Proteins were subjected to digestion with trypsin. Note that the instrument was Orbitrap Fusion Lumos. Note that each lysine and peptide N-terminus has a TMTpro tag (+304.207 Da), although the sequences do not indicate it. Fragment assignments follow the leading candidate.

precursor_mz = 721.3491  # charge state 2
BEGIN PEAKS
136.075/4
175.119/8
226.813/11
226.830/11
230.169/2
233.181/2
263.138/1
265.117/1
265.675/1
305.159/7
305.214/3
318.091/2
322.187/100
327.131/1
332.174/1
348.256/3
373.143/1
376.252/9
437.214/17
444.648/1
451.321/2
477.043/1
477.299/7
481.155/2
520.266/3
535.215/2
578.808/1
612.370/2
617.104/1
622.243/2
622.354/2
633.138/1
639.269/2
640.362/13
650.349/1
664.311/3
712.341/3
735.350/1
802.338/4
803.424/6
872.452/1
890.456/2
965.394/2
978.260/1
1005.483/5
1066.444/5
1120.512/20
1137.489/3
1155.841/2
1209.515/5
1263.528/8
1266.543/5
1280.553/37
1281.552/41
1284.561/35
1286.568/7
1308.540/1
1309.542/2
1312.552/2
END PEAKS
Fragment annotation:
| m/z | ion |
|---|---|
| 322.187 | y2 |
| 1120.512 | b7 |
| 437.214 | y3 |
| 640.362 | b3 |
| 376.252 | b1 |
| 175.119 | y1 |
| 477.299 | b2 |
| 305.159 | y2-NH3 |
| 803.424 | b4 |
| 1066.444 | y8 |
| 1005.483 | b6 |
| 136.075 | imm Y |
| 802.338 | y6 |
| 305.214 | tag ion |
| 348.256 | a1 |
| 712.341 | precursor-H2O²⁺ |
| 965.394 | y7 |
| 535.215 | y4-NH3 |
| 622.243 | y5-NH3 |
| 481.155 | internal-YSN[Deamidated]D |
| 612.370 | a3 |
| 622.354 | b3-H2O |
| 639.269 | y5 |
| 890.456 | b5 |
| 318.091 | internal-SN[Deamidated]D |
| 327.131 | internal-YY |
| 265.117 | internal-TY |
| 872.452 | b5-H2O |
Peptide: ATYYSN[Deamidated]DFR
How sure: 99%
Alternatives: none
PTMs: deamidation on N6
Formula: C59[13C]7H93N13[15N]2O21
Calculated mass: 1440.6846 Da
Error: -0.7 ppm
Share of listed intensity explained: 54%
Backbone bonds with an ion: 8 of 8
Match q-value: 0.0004
Measured neutral mass: 1440.684 Da